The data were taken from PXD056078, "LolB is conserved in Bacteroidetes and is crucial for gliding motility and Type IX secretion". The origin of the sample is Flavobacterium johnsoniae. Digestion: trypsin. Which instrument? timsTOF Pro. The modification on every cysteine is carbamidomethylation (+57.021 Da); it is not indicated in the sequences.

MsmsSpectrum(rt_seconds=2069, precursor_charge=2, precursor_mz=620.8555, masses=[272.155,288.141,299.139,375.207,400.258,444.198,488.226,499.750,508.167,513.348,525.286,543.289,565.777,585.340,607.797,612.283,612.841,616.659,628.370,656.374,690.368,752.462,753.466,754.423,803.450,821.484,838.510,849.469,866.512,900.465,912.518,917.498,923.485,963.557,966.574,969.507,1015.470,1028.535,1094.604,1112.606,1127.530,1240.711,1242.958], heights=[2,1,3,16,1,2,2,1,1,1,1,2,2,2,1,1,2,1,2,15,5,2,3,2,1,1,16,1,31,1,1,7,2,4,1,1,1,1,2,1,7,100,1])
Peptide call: RGEVTIPIPMK
How sure: firm
Mods: none; Formula: C55H97N15O15S; Precursor mass error: -3.6 ppm; Matched intensity: 74%; Organism: Flavobacterium johnsoniae; Order not fixed by the main ion series: R1-T5, P7-I8
Ion assignments: [(375.207, "y3"), (543.289, "b5"), (585.340, "y5"), (656.374, "b6"), (838.510, "a8"), (866.512, "b8"), (963.557, "b9"), (1094.604, "b10"), (1240.711, "precursor")]